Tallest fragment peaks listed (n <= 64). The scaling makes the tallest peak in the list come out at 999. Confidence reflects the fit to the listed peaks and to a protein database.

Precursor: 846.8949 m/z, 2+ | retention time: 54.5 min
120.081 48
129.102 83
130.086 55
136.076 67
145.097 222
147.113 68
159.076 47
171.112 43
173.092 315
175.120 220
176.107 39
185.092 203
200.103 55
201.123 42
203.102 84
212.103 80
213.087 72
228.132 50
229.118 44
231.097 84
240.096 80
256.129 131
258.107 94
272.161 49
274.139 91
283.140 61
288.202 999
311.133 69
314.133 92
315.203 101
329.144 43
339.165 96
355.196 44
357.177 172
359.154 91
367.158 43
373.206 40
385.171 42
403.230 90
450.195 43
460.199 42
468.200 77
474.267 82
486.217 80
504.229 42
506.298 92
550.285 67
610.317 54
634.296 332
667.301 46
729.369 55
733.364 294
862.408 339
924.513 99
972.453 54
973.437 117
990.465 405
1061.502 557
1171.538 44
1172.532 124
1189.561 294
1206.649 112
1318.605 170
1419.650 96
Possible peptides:
1) TATTEQAQEVC(cam)GEIR (0.99)
Modified residues: carbamidomethylation on C11
Chemical formula: C67H113N21O28S
Residues the ladder does not order: T1-A2, G12-E13
Peaks accounted for: a2 (145.10) | b2 (173.09) | y1 (175.12) | int(TT-H2O) (185.09) | int(QA) (200.10) | int(EV-CO) (201.12) | int(TT) (203.10) | int(TE-H2O) (213.09) | int(EV) (229.12) | int(TE) (231.10) | int(EQ-H2O) (240.10) | b3-H2O (256.13) | int(EQ) (258.11) | b3 (274.14) | y2 (288.20) | int(EQA-H2O) (311.13) | int(EQA) (329.14) | b4-H2O (357.18) | int(TEQ) (359.15) | y4 (474.27) | b5-H2O (486.22) | b5 (504.23) | y5 (634.30) | y6 (733.36) | y7 (862.41) | y8-H2O (972.45) | y8-NH3 (973.44) | y8 (990.47) | y9 (1061.50) | y10-NH3 (1172.53) | y10 (1189.56) | y11 (1318.61) | y12 (1419.65)

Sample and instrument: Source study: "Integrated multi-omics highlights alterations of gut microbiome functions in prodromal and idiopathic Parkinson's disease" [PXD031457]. Sample conditions: organism: human gut metagenome; material: feces. Enzyme: trypsin. The instrument was Q Exactive HF.